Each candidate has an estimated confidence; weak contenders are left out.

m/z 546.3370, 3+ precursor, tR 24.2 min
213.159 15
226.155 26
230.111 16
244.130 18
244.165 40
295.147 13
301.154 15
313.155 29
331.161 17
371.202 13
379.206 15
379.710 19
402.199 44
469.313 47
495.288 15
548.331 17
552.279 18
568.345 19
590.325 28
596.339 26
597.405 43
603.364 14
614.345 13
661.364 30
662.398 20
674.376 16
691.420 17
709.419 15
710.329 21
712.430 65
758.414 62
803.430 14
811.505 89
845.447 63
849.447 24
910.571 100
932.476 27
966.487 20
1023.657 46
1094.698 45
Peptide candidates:
* VLTTQAIVVDKPKPK: 0.99
Cleavages seen: 10 of 14
Precursor neutral mass: 1635.989 Da
Cleavage: one end was not made by the enzyme
Residues the ladder does not order: V1-L2, T4-Q5, P12-K13, P14-K15
Peaks accounted for:
  244.165 y_2
  469.313 y_4
  597.405 y_5
  712.430 y_6
  811.505 y_7
  910.571 y_8
  1023.657 y_9
  1094.698 y_10
  662.398 y_12(2+)
  213.159 b_2
  614.345 b_6
  226.155 y_2-H2O
  603.364 y_11-NH3(2+)
  596.339 b_6-H2O
  709.419 b_7-H2O
  230.111 internal TQ
  244.130 internal DK
  331.161 internal TTQ
  402.199 internal TTQA

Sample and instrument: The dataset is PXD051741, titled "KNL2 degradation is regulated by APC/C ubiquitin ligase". The biological source of the sample is Arabidopsis thaliana. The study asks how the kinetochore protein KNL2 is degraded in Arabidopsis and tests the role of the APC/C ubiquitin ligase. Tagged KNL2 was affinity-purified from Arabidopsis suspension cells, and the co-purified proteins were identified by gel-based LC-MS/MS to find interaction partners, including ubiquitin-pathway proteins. Sample details: extract: IgG bead affinity purification, in-gel tryptic digest. Peptides were generated by digestion with trypsin. What were the spectra measured on? maXis.